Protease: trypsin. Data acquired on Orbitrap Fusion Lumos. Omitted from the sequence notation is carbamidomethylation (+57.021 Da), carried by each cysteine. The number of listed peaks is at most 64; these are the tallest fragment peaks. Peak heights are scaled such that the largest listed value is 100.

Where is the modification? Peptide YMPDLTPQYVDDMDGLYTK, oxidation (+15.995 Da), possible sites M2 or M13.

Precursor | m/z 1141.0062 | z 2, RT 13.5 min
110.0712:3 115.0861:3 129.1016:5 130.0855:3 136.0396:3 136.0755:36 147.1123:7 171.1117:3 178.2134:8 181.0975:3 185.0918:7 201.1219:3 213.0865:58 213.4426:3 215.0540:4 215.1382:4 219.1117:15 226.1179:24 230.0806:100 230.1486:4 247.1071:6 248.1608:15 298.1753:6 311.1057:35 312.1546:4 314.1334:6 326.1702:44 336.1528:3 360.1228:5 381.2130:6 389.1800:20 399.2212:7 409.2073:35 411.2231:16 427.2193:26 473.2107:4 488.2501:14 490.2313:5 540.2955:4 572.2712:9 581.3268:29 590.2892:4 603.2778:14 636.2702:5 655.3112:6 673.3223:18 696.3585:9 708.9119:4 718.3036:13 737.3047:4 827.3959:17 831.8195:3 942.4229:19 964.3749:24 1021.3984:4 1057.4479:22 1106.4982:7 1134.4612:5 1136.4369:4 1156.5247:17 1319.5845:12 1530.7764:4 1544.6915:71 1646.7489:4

Evidence: b2 at 311.1057, y9 at 1057.4479 and y13 at 1544.6915. Fits M2. Does not fit M13. Localized to M2: YM[+15.9949]PDLTPQYVDDMDGLYTK.

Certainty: 99%
Assignments:
1544.6915,y13
326.1702,internal PDL
136.0755,imm(Y)
311.1057,b2
581.3268,y5
427.2193,internal PDLT
1057.4479,y9
389.1800,internal PQY
942.4229,y8
673.3223,b6-CH4SO
827.3959,y7
1156.5247,y10
411.2231,y3
248.1608,y2
603.2778,internal PQYVD
488.2501,internal PQYV
718.3036,internal PQYVDD
1319.5845,y11
696.3585,y6
572.2712,b5-CH4SO
147.1123,y1
247.1071,b2-CH4SO
360.1228,internal M[+15.9949]PD
490.2313,internal TPQY
636.2702,b5
129.1016,y1-H2O
230.1486,y2-H2O
130.0855,y1-NH3